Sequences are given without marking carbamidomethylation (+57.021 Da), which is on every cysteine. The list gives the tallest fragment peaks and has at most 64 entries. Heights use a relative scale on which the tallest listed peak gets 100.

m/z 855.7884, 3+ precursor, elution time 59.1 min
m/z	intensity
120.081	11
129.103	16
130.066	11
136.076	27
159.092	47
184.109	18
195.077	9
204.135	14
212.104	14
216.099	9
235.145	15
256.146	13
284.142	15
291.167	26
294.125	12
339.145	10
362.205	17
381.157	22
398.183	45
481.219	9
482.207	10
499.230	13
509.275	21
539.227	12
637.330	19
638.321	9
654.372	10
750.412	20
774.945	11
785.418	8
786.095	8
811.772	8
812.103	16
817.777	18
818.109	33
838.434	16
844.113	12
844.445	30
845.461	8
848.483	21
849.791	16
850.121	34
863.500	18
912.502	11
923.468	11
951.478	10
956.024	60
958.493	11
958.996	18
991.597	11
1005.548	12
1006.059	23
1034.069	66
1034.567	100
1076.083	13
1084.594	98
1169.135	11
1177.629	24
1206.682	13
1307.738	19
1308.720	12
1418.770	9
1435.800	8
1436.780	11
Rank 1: NPWTGVSQFLQTSQKIIQFASGK, confident, 99%
PTMs: none
Formula: C117H181N31O34
Calculated monoisotopic mass: 2564.3387 Da
Explained intensity: 77%
Cleavages seen: 20 of 22
Protein match: Ethanolamine-phosphate cytidylyltransferase (PCYT2, Q99447)
Location: 185-207
Taxon: Homo sapiens
Precursor neutral mass: 2564.343 Da
Fragment annotation: [(204.14, "y2"), (291.17, "y3"), (362.21, "y4"), (509.28, "y5"), (637.33, "y6"), (750.41, "y7"), (863.50, "y8"), (991.60, "y9"), (1206.68, "y11"), (1307.74, "y12"), (654.37, "y12 2+"), (1435.80, "y13"), (774.95, "y14 2+"), (848.48, "y15 2+"), (912.50, "y16 2+"), (956.02, "y17 2+"), (1005.55, "y18 2+"), (1034.07, "y19 2+"), (1084.59, "y20 2+"), (1177.63, "y21 2+"), (817.78, "y22 3+"), (212.10, "b2"), (398.18, "b3"), (499.23, "b4"), (129.10, "y1-H2O"), (1418.77, "y13-NH3"), (1076.08, "y20-NH3 2+"), (195.08, "b2-NH3"), (381.16, "b3-NH3"), (481.22, "b4-H2O"), (482.21, "b4-NH3"), (539.23, "b5-NH3"), (184.11, "a2"), (849.79, "precursor-H2O 3+"), (850.12, "precursor-NH3 3+"), (216.10, "internal SQ"), (256.15, "internal PW-CO"), (284.14, "internal PW"), (120.08, "imm F"), (159.09, "imm W"), (818.11, "y22 3+ iso1"), (1034.57, "y19 2+ iso1")]

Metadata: The sample was prepared from Homo sapiens. Protein digestion was performed with trypsin. Acquired with HCD fragmentation.